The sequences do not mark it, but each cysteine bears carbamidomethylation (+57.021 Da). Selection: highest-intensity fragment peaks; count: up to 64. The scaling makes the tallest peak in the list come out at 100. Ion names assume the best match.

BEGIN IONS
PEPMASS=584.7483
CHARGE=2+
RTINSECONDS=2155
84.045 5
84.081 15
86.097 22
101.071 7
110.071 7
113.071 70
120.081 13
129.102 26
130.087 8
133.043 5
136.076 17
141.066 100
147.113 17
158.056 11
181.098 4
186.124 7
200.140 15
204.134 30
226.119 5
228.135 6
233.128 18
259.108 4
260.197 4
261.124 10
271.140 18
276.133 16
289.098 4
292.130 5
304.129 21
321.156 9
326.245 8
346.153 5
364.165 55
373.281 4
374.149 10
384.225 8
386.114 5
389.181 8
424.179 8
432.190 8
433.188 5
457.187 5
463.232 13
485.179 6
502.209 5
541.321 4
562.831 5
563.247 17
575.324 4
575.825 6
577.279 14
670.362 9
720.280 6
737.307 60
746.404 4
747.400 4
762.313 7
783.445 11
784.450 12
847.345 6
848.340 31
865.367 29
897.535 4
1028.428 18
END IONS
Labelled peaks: 84.045 [imm Q-NH3] | 84.081 [imm K-NH3] | 101.071 [imm Q] | 113.071 [a1] | 129.102 [y1-H2O] | 130.087 [y1-NH3] | 133.043 [imm C(cam)] | 136.076 [imm Y] | 141.066 [b1] | 147.113 [y1] | 186.124 [y2-H2O] | 204.134 [y2] | 276.133 [a2] | 289.098 [internal QC] | 292.130 [internal YQ] | 304.129 [b2] | 346.153 [y3-H2O] | 364.165 [y3] | 374.149 [internal CNV] | 432.190 [b3] | 433.188 [y7^2+] | 463.232 [y4] | 502.209 [internal QCNV] | 577.279 [y5] | 720.280 [y6-NH3] | 737.307 [y6] | 848.340 [y7-NH3] | 865.367 [y7] | 1028.428 [y8]
Peptide call: [Carbamyl]-PYQCNVCGK (0.99)
PTMs: carbamylation on the N-terminus
Calculated monoisotopic mass: 1167.4801 Da
Precursor mass error: +1.7 ppm
Share of listed intensity explained: 68%
Backbone bonds with an ion: 8 of 8
Order not fixed by the main ion series: none

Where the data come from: Sample origin: Homo sapiens. Sample details: strain: U2OS; treatment: untreated; time: 0 h; extract: His10-SUMO-2 conjugate purification (denaturing). The proteins underwent trypsin digestion. Ion dissociation was performed by HCD.